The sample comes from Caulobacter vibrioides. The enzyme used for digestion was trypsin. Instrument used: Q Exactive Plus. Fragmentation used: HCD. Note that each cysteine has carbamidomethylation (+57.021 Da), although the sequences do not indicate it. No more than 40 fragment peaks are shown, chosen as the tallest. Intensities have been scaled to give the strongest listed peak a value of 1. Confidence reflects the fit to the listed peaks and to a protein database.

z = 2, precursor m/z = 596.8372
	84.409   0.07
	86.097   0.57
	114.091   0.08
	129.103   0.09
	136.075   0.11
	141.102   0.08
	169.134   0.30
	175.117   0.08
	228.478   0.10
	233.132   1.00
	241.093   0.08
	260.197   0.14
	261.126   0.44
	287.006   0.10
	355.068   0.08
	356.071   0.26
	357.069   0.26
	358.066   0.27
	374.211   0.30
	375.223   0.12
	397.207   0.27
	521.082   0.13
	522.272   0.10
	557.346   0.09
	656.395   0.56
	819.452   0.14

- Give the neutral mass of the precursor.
  That works out to 1191.660 Da: (m/z − 1.00728) × 2.

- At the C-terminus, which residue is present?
  Lysine, i.e. K.

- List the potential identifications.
  M[+15.9949]ILYPAIDLK
ID confidence: 0.99

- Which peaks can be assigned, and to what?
  a2: 233.132
Imm-L/I: 86.097
y6: 656.395
b2: 261.126
b3: 374.211
internal-PAID: 397.207
y2: 260.197
y7: 819.452
y3: 375.223
Imm-Y: 136.075
y1-H2O: 129.103

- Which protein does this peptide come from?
  1-(5-phosphoribosyl)-5-[(5-phosphoribosylamino)methylideneamino] imidazole-4-carboxamide isomerase (hisA, Q9A230), residues 1 to 10.

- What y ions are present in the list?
  y2, y3, y6 and y7.

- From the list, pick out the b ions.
  b2 and b3.

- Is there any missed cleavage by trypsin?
  No missed sites.